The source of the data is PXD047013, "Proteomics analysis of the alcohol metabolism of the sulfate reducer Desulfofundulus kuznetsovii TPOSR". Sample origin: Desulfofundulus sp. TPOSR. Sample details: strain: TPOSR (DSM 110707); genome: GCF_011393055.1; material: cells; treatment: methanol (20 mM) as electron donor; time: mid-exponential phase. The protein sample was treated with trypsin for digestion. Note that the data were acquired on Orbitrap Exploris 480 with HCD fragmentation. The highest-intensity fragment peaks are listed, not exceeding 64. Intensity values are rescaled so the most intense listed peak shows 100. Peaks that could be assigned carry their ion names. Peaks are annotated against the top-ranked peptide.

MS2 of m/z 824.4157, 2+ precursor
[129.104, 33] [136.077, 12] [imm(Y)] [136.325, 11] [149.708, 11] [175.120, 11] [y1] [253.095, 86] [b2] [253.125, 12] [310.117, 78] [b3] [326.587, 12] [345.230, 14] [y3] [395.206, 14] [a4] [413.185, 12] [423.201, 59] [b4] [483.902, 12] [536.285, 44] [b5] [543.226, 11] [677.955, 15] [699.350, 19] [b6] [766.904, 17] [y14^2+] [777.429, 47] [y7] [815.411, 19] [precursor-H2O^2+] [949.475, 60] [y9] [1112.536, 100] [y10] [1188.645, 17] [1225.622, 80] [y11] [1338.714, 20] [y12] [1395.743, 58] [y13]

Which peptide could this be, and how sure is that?
DHGLLYGDGVFEGIR
Confidence: confident

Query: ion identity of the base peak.
The identity of the m/z 1112.536 peak is y10: the last 10 residues (YGDGVFEGIR), charge 1+.